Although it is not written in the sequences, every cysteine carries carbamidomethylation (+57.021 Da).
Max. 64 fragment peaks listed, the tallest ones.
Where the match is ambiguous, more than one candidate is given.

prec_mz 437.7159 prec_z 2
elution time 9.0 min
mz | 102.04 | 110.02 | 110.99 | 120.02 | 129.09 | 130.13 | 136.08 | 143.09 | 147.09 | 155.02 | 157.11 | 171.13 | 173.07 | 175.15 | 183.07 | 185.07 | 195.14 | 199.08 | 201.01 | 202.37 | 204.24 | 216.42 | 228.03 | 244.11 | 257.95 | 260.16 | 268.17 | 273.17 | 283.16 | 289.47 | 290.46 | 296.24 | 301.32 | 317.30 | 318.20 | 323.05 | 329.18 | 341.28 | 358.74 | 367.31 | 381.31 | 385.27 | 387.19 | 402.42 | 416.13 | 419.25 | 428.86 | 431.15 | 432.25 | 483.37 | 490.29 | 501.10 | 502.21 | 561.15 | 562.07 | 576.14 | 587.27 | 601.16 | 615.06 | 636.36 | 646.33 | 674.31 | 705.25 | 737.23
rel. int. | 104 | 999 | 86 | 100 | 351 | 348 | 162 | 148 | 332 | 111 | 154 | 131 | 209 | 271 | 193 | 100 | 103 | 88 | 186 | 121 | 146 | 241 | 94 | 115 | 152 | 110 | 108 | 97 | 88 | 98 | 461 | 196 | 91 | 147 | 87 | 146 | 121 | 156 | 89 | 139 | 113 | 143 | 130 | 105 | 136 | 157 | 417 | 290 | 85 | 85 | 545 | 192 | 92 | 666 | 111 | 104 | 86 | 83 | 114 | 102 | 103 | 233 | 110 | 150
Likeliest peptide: EALAAEDR (high)
Formula: C35H59N11O15 | Bonds covered: 6 of 7 | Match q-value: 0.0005 | Source protein: Thyroid receptor-interacting protein 11 (TRIP11, Q15643) | Protein positions: 1598-1605 | Organism: Homo sapiens | Measured neutral mass: 873.417 Da
Fragment assignments:
mz,ion
102.04,a1
157.11,y1-H2O
173.07,a2
175.15,y1
183.07,b2-H2O
201.01,b2
290.46,y2
296.24,b3-H2O
367.31,b4-H2O
385.27,b4
419.25,y3
428.86,p-H2O²⁺
490.29,y4
561.15,y5
562.07,y5 isotope
674.31,y6

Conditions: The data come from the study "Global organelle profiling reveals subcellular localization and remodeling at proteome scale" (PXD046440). Species listed for the study: Homo sapiens and Human coronavirus OC43. Experimental condition: strain: HEK293; material: cells. Digest: trypsin. Fragment spectra were generated by HCD and measured on Orbitrap Fusion Lumos. Fragments were measured at unit resolution, so match them within 0.5 m/z.